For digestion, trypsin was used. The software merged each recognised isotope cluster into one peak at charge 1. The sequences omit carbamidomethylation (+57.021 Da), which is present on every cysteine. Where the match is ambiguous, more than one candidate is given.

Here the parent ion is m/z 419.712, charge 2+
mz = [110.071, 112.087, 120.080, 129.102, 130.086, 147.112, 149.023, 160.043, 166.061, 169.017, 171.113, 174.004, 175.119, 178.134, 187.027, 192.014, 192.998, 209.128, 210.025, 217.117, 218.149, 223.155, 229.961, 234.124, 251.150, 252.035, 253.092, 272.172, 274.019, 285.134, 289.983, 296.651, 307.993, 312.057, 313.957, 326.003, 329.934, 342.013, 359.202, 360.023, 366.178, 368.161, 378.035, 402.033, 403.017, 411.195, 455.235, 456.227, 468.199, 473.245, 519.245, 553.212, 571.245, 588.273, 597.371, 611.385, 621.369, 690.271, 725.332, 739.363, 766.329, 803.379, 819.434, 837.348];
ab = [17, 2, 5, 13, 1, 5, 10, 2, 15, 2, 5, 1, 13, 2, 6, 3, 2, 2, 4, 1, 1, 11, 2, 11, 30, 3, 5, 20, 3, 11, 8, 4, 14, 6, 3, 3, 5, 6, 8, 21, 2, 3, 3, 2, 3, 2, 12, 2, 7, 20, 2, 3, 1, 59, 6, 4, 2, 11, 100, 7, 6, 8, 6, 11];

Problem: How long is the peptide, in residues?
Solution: Number of residues: 7.

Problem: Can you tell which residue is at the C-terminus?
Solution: The residue is arginine (R).

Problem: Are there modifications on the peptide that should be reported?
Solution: Yes, list deamidation on N3.

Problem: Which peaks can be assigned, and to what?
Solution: y6 = 725.33, y5 = 588.27, b2 = 251.15, y4 = 473.25, Imm-H = 110.07, y1 = 175.12, y4-H2O = 455.24, a2 = 223.16, y3 = 359.20, int. HN[Deamidated] = 253.09, p-NH3++ = 411.20, b3 = 366.18, Imm-R-NH3 = 112.09, y5-NH3 = 571.25

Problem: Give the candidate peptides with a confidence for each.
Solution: LHN[Deamidated]NPSR (prob. 99%)

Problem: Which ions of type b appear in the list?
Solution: b2 and b3.

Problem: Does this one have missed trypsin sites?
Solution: No, none.

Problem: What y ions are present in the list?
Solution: y1, y3, y4, y5 and y6.